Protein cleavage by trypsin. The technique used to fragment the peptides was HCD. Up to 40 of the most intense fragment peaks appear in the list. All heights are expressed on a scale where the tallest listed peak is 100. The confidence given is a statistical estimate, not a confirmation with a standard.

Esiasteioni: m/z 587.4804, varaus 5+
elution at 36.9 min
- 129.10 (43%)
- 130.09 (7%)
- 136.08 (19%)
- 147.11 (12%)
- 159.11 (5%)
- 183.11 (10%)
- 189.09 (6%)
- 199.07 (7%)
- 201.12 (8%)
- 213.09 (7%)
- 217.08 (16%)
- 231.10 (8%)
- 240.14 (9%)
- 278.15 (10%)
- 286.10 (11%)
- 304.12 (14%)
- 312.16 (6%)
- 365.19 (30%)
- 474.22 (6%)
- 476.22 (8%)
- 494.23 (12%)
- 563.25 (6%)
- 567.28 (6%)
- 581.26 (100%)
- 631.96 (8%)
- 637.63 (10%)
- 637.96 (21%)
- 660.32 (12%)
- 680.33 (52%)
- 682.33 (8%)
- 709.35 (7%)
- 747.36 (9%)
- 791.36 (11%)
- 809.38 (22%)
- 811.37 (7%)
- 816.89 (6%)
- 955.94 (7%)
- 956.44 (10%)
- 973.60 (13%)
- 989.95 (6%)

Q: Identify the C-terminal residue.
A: Lysine (K)

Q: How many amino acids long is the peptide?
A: 25 residues.

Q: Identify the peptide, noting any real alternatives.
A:
1. KESESVSKEEKEQNYDLTEVSESMK (99%)

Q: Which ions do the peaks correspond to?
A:
y1-H2O 129.10
y1-NH3 130.09
immonium Y 136.08
y1 147.11
ES-CO internal 189.09
ES-H2O internal 199.07
TE-H2O internal 213.09
ES internal 217.08
TE internal 231.10
b2-H2O 240.14
y2 278.15
SES-H2O internal 286.10
SES internal 304.12
y3 365.19
b4 474.22
y4-H2O 476.22
y4 494.23
y5-H2O 563.25
y5 581.26
b16^3+ 637.63
b16^3+ M+1 637.96
b6 660.32
y6 680.33
b7 747.36
y7 809.38
b14^2+ 816.89
b16^2+ 955.94
y16-H2O^2+ 956.44

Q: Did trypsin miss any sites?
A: 3; cleavage was missed after K1, K8 and K11.